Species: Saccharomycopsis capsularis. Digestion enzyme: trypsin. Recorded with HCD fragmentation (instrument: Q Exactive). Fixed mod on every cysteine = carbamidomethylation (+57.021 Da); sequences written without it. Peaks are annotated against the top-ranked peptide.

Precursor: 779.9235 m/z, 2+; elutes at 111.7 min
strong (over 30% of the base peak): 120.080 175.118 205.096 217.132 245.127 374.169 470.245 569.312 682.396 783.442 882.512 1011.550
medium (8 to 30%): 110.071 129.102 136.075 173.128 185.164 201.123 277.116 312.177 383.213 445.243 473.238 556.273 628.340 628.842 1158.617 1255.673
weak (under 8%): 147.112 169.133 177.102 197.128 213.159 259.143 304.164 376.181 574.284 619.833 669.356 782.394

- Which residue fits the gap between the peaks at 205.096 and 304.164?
  They sit 99.068 apart, and that matches valine (V) (residue mass 99.068).

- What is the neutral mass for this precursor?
  Take the m/z, subtract 1.00728, multiply what remains by 2, and you get 1557.832 Da.

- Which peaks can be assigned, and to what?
  Imm-H (110.071); Imm-F (120.080); internal VP-CO (169.133); internal VT-CO (173.128); y1 (175.118); a2 (177.102); internal IV-CO (185.164); internal VP (197.128); internal VT (201.123); b2 (205.096); internal IV (213.159); internal PF-CO (217.132); internal PF (245.127); internal FE (277.116); b3 (304.164); y2 (312.177); internal PFE (374.169); y3 (383.213); y4 (470.245); internal VPFE (473.238); y5 (569.312); internal PFEVT (574.284); y11-NH3++ (619.833); y11++ (628.340); y11++ 13C (628.842); y12-NH3++ (669.356); y6 (682.396); y7 (783.442); y8 (882.512); y9 (1011.550); y10 (1158.617); y11 (1255.673)

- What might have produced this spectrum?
  FGVPFEVTIVSAHR
Probability: 0.99

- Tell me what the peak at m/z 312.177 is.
  m/z 312.177 = y2; the last 2 residues (HR), charge 1+.